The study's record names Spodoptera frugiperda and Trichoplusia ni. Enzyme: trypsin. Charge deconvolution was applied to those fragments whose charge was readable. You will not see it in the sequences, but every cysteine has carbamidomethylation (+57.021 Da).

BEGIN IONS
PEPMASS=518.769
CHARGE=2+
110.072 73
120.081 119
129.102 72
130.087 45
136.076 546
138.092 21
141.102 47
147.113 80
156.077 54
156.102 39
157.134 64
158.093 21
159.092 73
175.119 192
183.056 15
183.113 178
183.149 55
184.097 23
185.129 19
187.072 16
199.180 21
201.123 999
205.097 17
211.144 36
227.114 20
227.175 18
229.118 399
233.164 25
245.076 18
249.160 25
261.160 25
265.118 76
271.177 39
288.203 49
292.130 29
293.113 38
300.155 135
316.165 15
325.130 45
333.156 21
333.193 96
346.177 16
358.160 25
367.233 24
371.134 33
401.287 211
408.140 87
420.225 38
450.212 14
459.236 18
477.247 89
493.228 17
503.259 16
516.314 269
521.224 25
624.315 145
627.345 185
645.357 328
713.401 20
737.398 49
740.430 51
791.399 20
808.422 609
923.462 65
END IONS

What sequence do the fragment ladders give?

From precursor m/z 518.769 and charge 2+, the neutral mass comes to 1035.523 Da.

From the C-terminus, the y series, with water plus one proton (19.018) as its origin:
y1 175.119: +156.101 = R
y2 288.203: +113.084 = L/I
y3 401.287: +113.084 = L/I
y4 516.314: +115.027 = D
y5 645.357: +129.043 = E
y6 808.422: +163.065 = Y
Gap between the last y ion and the whole peptide (MH+): 228.11 = possibly D + L/I, or E + V, or M + P

b ladder, read from the N-terminal end, beginning with a proton (1.007):
b2 229.118: +228.111 = possibly D + L/I, or E + V, or M + P
b4 521.224: +292.106 = possibly E + Y

What the steps support is [228.111 Da]YEDLLR; they leave the rest open. L is written for L/I.

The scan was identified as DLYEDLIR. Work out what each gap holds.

228.111: DL, 228.111 by calculation
Peptide mass: 1035.524 Da (calculated).

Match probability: 99%
Fragment annotation:
| m/z | ion |
|---|---|
| 175.119 | y1 |
| 288.203 | y2 |
| 401.287 | y3 |
| 516.314 | y4 |
| 645.357 | y5 |
| 808.422 | y6 |
| 229.118 | b2 |
| 521.224 | b4 |
| 158.093 | y1-NH3 |
| 271.177 | y2-NH3 |
| 627.345 | y5-H2O |
| 791.399 | y6-NH3 |
| 201.123 | a2 |
| 493.228 | a4 |
| 199.180 | internal-LI-CO |
| 227.175 | internal-LI |
| 245.076 | internal-ED |
| 265.118 | internal-YE-CO |
| 293.113 | internal-YE |
| 358.160 | internal-EDL |
| 408.140 | internal-YED |
| 136.076 | Imm-Y |